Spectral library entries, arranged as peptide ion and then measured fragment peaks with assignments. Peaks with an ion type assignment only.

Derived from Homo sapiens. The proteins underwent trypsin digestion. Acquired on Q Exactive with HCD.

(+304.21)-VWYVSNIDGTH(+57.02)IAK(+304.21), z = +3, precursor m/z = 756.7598
136.076	21	immonium Y
159.092	11	immonium W
202.082	9	int(SN)
280.177	20	int(H(+57.02)I-CO)
296.136	9	int(TH(+57.02))
305.214	33	cleaved tag
308.172	17	int(H(+57.02)I)
322.155	12	int(WY-CO)
350.151	10	int(WY)
353.157	14	int(GTH(+57.02))
376.288	31	a1
404.283	78	b1
415.265	18	y4^2
451.320	40	y1
466.242	6	int(GTH(+57.02)I)
468.184	9	int(DGTH(+57.02))
494.299	6	y6^2
522.358	100	y2
562.367	8	a2
590.363	41	b2
635.442	42	y3
725.431	11	a3
753.426	53	b3
829.524	13	y4
852.494	27	b4
939.528	12	b5
987.593	7	y6
1053.571	14	b6
1102.619	6	y7
Certainty: 90%

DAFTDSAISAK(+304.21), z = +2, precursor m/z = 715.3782
120.081	100	immonium F
159.076	13	a2
187.071	17	b2
191.118	4	int(AF-CO)
203.066	4	int(DS)
217.082	9	int(TD)
219.113	5	int(AF)
221.128	5	int(FT-CO)
231.113	9	int(FT-H2O)
249.123	11	int(FT)
256.092	11	int(DSA-H2O)
274.103	8	int(DSA)
286.103	12	int(TDS-H2O)
304.114	7	int(TDS)
305.214	10	cleaved tag
334.139	10	b3
346.139	10	int(FTD-H2O)
364.150	6	int(FTD)
417.176	7	b4-H2O
435.187	7	b4
451.320	44	y1
522.356	29	y2
609.389	72	y3
619.236	4	b6-H2O
722.473	29	y4
793.509	8	y5
880.541	7	y6
995.570	4	y7
Certainty: 99%

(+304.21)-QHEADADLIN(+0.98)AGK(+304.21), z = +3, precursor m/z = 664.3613
102.055	6	immonium E
110.071	30	immonium H
159.076	6	int(AD-CO)
187.071	6	int(AD)
267.108	3	int(HE)
285.669	27	b2^2
302.098	4	int(DAD)
305.214	10	cleaved tag
350.190	51	b3^2
373.135	3	int(ADAD)
385.709	25	b4^2
405.278	5	a1
433.273	37	b1
434.217	4	b5-H2O^2
443.223	56	b5^2
451.320	12	y1
478.741	14	b6^2
508.341	32	y2
527.249	9	b7-H2O^2
536.254	100	b7^2
542.336	8	a2
570.332	19	b2
579.378	22	y3
677.377	3	y4-NH3
694.405	39	y4
699.374	8	b3
807.489	6	y5
885.438	4	b5
1071.502	10	b7
Certainty: 99%

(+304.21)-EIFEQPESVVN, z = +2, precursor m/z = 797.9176
101.071	10	immonium Q
102.055	20	immonium E
120.081	43	immonium F
159.113	5	int(SV-CO)
187.108	7	int(SV)
199.108	29	int(PE-CO)
209.092	8	int(PE-H2O)
227.102	46	int(PE)
232.129	18	y2
240.098	10	int(EQ-H2O)
258.108	6	int(EQ)
277.118	10	int(FE)
296.124	93	int(PES-H2O)
305.214	8	cleaved tag
314.134	29	int(PES)
406.261	8	a1
413.203	5	int(PESV)
434.257	59	b1
519.346	11	a2
547.341	82	b2
666.414	9	a3
694.409	70	b3
795.456	12	a4
823.452	69	b4
923.515	23	a5
951.510	100	b5
1246.633	5	b8-H2O
Certainty: 99%

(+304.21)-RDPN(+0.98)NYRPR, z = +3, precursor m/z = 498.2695
112.087	46	immonium R-NH3
136.076	22	immonium Y
157.108	22	y1-H2O
158.092	15	y1-NH3
175.119	34	y1
231.161	20	b1^2
255.145	28	y2-NH3
272.172	41	y2
288.675	79	b2^2
305.214	14	cleaved tag
353.193	54	y5^2
394.715	100	b4^2
434.215	19	int(NYR)
459.232	35	y7^2
492.598	15	prec-NH3^3
559.316	45	b2-NH3
576.342	15	b2
688.352	50	y5-NH3
705.379	55	y5
900.435	15	y7-NH3
Certainty: 99%